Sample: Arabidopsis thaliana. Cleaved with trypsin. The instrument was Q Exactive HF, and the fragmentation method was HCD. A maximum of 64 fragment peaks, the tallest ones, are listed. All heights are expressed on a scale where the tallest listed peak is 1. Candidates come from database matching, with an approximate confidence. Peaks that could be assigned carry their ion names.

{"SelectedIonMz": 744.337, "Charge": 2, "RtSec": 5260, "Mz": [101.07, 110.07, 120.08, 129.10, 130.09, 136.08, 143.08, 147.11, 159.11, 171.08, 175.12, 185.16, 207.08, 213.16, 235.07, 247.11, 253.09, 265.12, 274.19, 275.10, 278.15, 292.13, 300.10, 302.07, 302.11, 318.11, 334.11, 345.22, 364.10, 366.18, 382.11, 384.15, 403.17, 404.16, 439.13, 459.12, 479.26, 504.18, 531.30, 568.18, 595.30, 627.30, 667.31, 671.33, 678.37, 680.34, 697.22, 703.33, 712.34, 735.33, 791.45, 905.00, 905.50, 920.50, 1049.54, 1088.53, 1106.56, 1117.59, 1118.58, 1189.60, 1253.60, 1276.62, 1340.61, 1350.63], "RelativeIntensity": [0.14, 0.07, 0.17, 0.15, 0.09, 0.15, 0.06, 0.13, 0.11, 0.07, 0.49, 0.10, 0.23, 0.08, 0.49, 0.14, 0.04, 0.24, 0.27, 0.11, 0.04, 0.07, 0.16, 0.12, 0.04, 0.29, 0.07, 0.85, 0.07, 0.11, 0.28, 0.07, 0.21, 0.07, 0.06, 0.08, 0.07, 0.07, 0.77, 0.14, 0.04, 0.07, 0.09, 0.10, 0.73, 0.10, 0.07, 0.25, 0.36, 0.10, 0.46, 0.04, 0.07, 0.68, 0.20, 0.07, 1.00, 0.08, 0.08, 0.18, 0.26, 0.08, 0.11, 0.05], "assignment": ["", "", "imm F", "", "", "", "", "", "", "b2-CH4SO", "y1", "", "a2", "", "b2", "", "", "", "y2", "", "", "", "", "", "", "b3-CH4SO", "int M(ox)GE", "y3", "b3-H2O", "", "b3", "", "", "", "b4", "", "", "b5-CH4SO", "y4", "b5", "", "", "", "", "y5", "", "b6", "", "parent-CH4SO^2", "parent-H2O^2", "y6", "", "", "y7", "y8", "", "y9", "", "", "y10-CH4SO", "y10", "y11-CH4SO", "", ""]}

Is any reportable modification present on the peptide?
Yes, this peptide has oxidation on M1 and oxidation on M3.

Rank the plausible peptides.
M(ox)SM(ox)GEELFWAVR
Estimated probability: 0.99

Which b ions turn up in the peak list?
b2, b3, b4, b5 and b6.